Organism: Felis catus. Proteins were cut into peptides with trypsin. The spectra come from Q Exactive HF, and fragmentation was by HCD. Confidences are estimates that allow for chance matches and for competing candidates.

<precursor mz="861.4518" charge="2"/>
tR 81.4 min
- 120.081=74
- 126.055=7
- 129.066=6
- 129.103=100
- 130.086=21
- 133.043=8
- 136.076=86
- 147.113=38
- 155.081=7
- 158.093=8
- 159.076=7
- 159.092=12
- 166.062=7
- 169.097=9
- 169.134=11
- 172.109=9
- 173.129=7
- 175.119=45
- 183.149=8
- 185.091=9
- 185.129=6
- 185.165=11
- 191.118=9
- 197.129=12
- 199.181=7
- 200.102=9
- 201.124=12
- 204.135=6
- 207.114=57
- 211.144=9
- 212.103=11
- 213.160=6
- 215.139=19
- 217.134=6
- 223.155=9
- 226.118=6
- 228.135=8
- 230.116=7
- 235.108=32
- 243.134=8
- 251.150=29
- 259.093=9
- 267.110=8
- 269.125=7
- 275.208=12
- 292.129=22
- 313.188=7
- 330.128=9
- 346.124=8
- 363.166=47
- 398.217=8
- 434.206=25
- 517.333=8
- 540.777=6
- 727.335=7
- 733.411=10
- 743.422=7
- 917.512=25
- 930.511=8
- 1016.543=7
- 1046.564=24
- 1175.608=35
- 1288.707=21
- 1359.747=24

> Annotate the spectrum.
y1	147.11
y2	275.21
y4	517.33
y6	733.41
y9	1046.56
y10	1175.61
y11	1288.71
y12	1359.75
b2	235.11
b3	363.17
b4	434.21
y1-H2O	129.10
y1-NH3	130.09
a2	207.11
QAL internal	313.19
EEA internal	330.13
SEE internal	346.12
imm(Y)	136.08

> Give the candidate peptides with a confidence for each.
AYQALEEALSEEIKK
Probability: 99%

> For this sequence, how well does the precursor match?
The theoretical value, m/z 861.4514, yields a relative error of +0.4 ppm.

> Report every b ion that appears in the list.
b2, b3 and b4.

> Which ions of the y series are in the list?
y1, y2, y4, y6, y9, y10, y11 and y12.